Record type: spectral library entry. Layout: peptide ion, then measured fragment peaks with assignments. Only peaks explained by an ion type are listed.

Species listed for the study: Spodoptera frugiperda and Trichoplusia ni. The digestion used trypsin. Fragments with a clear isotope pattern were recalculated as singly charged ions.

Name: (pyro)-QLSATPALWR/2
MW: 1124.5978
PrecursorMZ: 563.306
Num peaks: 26
159.0760 1 int. SA
173.0919 4 int. AT
175.1188 8 y1
197.1279 4 a2
225.1253 2 b2
242.1136 5 int. SAT-H2O
260.1242 5 int. SAT
294.1457 6 b3-H2O
312.1552 11 b3
321.6915 10 y5++
355.1990 1 a4
361.1989 7 y2
363.2055 4 y6-H2O++
365.1819 7 b4-H2O
372.2123 2 y6++
383.1915 6 b4
398.7296 2 y7-H2O++
442.2392 2 y8-H2O++
466.2317 6 b5-H2O
474.2845 2 y3
484.2414 11 b5
545.3146 6 y4
554.3027 2 precursor-H2O++
625.3450 2 y5-NH3
642.3727 100 y5
743.4208 15 y6
Match confidence: 0.99

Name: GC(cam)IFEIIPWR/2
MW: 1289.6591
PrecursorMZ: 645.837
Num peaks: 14
120.0811 3 Imm-F
159.0921 23 Imm-W
175.1190 5 y1
190.0639 3 a2
211.1438 4 int. IP
218.0592 47 b2
277.1183 6 int. FE
441.2268 13 y3-NH3
458.2514 46 y3
571.3412 22 y4
684.4208 30 y5
813.4576 50 y6
960.5302 100 y7
1073.6121 28 y8
Match confidence: 0.99